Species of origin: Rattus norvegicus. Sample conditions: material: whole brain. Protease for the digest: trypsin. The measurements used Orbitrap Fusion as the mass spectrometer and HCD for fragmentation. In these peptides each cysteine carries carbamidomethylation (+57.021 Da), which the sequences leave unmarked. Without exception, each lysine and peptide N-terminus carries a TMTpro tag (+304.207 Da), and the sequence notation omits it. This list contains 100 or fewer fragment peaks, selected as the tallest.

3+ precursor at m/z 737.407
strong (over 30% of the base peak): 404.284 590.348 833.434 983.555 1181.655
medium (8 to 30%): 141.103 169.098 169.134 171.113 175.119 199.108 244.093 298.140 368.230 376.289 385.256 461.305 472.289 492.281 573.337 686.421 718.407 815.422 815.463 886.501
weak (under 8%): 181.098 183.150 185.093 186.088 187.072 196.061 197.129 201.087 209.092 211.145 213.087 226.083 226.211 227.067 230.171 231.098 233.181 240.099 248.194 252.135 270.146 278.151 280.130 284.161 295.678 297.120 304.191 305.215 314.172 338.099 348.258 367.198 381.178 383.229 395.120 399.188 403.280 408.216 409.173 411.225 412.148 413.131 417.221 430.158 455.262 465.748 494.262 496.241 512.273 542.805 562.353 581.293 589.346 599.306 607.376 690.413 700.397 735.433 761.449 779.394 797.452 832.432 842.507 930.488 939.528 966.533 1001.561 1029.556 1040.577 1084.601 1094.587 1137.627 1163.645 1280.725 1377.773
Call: VGEQDPVPTPAELTSPIR, 0.99
Mods: only the fixed ones; Calculated mass: 2209.1915 Da; Bonds covered: 16 of 17; Observed mass: 2209.199 Da; Order not fixed by the main ion series: P16-I17
Peaks accounted for:
833.434 b5+
1181.655 y11+
404.284 b1+
983.555 y9+
590.348 b3+
886.501 y8+
815.463 y7+
171.113 internal-PT-CO
686.421 y6+
461.305 b2+
169.134 internal-PV-CO
298.140 internal-PAE
573.337 y5+
169.098 internal-PA
718.407 b4+
141.103 internal-PA-CO
199.108 internal-PT
492.281 y9++
368.230 y3-NH3+
376.289 a1+
472.289 y4+
244.093 internal-QD
175.119 y1+
815.422 b5-H2O+
385.256 y3+
930.488 b6+
411.225 internal-PAEL
305.215 whole tag
1029.556 b7+
1163.645 y11-H2O+
1001.561 a7+
562.353 a3+
181.098 internal-PT-H2O
187.072 internal-GE
185.093 internal-SP
1084.601 y10+
197.129 internal-PV
455.262 y4-NH3+
690.413 a4+
797.452 y7-H2O+
211.145 internal-PI
183.150 internal-PI-CO
280.130 internal-PAE-H2O
270.146 internal-TPA
213.087 internal-DP
496.241 internal-PTPAE
1377.773 y13+
599.306 internal-PAELTS
700.397 b4-H2O+
512.273 internal-PAELT
430.158 internal-GEQD
966.533 y9-NH3+
367.198 internal-PTPA
399.188 internal-TPAE
1280.725 y12+
201.087 internal-AE
252.135 internal-TPA-H2O
542.805 y10++
314.172 internal-AEL